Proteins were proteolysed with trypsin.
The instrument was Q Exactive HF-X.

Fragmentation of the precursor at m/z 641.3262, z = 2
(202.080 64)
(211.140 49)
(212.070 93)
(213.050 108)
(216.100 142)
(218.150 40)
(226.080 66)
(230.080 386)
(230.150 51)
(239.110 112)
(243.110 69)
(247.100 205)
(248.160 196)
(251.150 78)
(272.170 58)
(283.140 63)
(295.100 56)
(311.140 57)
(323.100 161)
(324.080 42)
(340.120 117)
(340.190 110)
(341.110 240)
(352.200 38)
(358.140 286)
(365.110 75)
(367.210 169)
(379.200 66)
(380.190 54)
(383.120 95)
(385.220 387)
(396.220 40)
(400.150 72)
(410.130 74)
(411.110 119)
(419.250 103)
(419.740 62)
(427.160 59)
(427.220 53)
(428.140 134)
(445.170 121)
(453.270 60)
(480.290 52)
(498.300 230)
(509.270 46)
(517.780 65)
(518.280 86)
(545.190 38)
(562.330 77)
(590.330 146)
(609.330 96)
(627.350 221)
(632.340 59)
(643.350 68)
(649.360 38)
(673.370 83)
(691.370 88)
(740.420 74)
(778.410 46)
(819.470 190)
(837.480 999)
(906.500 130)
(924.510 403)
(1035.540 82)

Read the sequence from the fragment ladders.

A neutral mass of 1280.638 Da follows from the precursor at m/z 641.3262 with charge 2+.

y ladder (C-terminus first), start = water + proton (19.018):
y2 248.160: +229.142 = perhaps K + T (order unknown)
y3 385.220: +137.060 = H
y4 498.300: +113.080 = L/I
y5 627.350: +129.050 = E
y6 740.420: +113.070 = L/I
y7 837.480: +97.060 = P
y8 924.510: +87.030 = S
Gap between the last y ion and the whole peptide (MH+): 357.14 = residues left unassigned

b ladder from the N-terminus, baseline proton = 1.007:
b2 230.080: +229.073 = perhaps D + N (order unknown)
b3 358.140: +128.060 = Q
b4 445.170: +87.030 = S

From these steps alone: {229.073}QSPLELH{229.142}. I and L are not distinguished.

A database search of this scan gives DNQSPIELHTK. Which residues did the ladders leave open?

DN accounts for the 229.073 gap (calc. 229.070).
TK accounts for the 229.142 gap (calc. 229.143).
Total: 1280.636 Da calculated, 1280.638 Da from the precursor.

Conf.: 0.99
Fragment assignments: 837.480: y7, 924.510: y8, 385.220: y3, 230.080: b2, 358.140: b3, 341.110: b3-NH3, 498.300: y4, 627.350: y5, 248.160: y2, 819.470: y7-H2O, 367.210: y3-H2O, 590.330: PIELH internal, 216.100: QS internal, 428.140: b4-NH3, 906.500: y8-H2O, 445.170: b4, 340.120: b3-H2O, 340.190: PIE internal, 213.050: b2-NH3, 419.250: y7++, 609.330: y5-H2O, 212.070: b2-H2O, 518.280: y9-NH3++, 1035.540: y9-NH3, 251.150: LH internal, 740.420: y6, 243.110: NQ internal, 517.780: y9-H2O++, 202.080: a2, 453.270: PIEL internal, 427.160: b4-H2O, 427.220: SPIE internal, 480.290: y4-H2O, 230.150: y2-H2O, 352.200: LHT internal